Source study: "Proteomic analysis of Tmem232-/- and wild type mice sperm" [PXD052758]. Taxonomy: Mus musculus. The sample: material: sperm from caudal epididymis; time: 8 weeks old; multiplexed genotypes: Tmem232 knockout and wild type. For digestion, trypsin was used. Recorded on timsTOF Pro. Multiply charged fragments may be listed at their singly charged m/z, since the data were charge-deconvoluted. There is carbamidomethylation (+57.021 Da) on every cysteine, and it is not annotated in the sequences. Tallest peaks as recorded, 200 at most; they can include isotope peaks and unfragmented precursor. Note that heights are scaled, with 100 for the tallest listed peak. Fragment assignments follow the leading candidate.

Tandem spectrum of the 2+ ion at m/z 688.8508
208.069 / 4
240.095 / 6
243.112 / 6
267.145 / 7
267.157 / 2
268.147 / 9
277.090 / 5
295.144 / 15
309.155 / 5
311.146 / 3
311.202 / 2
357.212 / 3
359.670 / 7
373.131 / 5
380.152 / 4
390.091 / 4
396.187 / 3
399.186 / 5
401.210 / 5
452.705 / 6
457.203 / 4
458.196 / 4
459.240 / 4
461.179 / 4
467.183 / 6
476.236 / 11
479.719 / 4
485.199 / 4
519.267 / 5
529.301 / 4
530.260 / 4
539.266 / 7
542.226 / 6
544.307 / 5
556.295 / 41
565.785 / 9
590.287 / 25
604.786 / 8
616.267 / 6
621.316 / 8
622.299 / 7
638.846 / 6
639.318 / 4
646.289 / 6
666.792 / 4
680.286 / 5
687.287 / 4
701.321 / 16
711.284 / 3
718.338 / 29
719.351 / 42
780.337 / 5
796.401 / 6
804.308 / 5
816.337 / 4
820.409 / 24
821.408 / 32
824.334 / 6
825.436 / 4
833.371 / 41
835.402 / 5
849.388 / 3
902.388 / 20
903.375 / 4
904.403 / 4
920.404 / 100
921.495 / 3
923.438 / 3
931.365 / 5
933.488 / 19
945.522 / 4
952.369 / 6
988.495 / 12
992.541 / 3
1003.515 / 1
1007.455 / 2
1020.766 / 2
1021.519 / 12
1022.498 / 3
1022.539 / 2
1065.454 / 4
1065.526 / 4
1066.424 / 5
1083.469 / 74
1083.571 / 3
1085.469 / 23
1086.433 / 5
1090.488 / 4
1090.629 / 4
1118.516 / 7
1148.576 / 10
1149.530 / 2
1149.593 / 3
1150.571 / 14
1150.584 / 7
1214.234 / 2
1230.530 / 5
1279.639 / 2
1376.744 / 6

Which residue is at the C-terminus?
R, arginine.

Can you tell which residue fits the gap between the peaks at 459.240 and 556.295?
The two peaks differ by 97.055; this matches proline (P), residue mass 97.053.

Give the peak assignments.
459.240: y3 | 556.295: y4 | 719.351: y5 | 820.409: y6 | 933.488: y7 | 1148.576: y9 | 639.318: y10²⁺ | 821.408: b7 | 539.266: y4-NH3 | 1003.515: y8-NH3 | 565.785: y9-H2O²⁺

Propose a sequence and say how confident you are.
  VEQSLTYPHFR	very strong, 99%

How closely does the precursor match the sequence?
From the calculated m/z, 688.8515, an error of -1.0 ppm follows.